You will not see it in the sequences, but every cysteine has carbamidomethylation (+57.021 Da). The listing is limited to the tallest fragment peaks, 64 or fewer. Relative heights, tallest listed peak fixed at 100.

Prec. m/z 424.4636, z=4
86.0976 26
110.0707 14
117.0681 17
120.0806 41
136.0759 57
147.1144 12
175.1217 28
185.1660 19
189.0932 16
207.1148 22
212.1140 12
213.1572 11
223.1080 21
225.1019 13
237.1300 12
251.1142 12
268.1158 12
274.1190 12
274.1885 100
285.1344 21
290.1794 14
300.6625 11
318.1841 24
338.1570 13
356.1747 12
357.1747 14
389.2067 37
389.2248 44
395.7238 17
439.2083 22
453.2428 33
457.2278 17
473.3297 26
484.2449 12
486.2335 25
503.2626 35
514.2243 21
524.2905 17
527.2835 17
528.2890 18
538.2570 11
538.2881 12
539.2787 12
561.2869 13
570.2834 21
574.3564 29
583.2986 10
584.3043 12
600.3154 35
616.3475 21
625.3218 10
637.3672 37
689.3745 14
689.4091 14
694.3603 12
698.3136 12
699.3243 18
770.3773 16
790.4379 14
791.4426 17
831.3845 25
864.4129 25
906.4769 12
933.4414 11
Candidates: {"GSYSLSHVYTPNDVR": "probable"}
Modifications: none | Calculated mass: 1693.8060 Da | Mass error: +11.4 ppm | Intensity explained: 35% | Bonds covered: 7 of 14 | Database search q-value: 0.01 | Protein: Beta-hexosaminidase subunit beta (HEXB, P07686) | Order taken from the database: G1-Y3, S4-V8, Y9-T10
Fragment matches:
86.0976 26 L/I immonium
110.0707 14 H immonium
117.0681 17 a2
120.0806 41 ?
136.0759 57 Y immonium
147.1144 12 ?
175.1217 28 y1
185.1660 19 ?
189.0932 16 ?
207.1148 22 ?
212.1140 12 ?
213.1572 11 ?
223.1080 21 ?
225.1019 13 ?
237.1300 12 ?
251.1142 12 ?
268.1158 12 ?
274.1190 12 ?
274.1885 100 y2
285.1344 21 ?
290.1794 14 ?
300.6625 11 y5++
318.1841 24 ?
338.1570 13 ?
356.1747 12 ?
357.1747 14 ?
389.2067 37 y3
389.2248 44 ?
395.7238 17 ?
439.2083 22 ?
453.2428 33 ?
457.2278 17 ?
473.3297 26 ?
484.2449 12 ?
486.2335 25 y4-NH3
503.2626 35 y4
514.2243 21 ?
524.2905 17 ?
527.2835 17 ?
528.2890 18 ?
538.2570 11 ?
538.2881 12 ?
539.2787 12 ?
561.2869 13 ?
570.2834 21 ?
574.3564 29 ?
583.2986 10 y5-NH3
584.3043 12 ?
600.3154 35 y5
616.3475 21 ?
625.3218 10 ?
637.3672 37 ?
689.3745 14 ?
689.4091 14 ?
694.3603 12 y12++
698.3136 12 ?
699.3243 18 ?
770.3773 16 ?
790.4379 14 ?
791.4426 17 ?
831.3845 25 b8
864.4129 25 y7
906.4769 12 ?
933.4414 11 ?

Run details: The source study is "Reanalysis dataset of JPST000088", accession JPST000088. The specimen is from Homo sapiens. Digestion protease: trypsin. Mass spectrometer used: TripleTOF 5600.